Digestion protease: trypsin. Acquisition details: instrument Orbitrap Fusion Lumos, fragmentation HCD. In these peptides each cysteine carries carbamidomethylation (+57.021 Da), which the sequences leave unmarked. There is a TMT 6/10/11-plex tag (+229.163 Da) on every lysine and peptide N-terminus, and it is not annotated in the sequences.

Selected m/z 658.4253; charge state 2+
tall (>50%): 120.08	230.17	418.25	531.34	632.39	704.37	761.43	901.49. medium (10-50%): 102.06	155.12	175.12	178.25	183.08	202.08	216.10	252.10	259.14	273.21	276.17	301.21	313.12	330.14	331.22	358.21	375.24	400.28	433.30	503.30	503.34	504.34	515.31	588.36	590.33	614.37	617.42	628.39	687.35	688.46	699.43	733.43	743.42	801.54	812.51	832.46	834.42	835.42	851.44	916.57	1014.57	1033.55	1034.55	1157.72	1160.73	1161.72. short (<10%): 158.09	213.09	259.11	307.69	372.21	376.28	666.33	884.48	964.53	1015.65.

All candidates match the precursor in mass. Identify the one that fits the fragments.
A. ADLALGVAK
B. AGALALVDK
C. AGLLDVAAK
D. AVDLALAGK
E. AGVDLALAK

Option D: AVDLALAGK.

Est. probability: 99%
Ions assigned:
376.28,y1+
433.30,y2+
504.34,y3+
617.42,y4+
688.46,y5+
801.54,y6+
916.57,y7+
1015.65,y8+
301.21,b1+
400.28,b2+
515.31,b3+
628.39,b4+
699.43,b5+
812.51,b6+
273.21,a1+
230.17,tag ion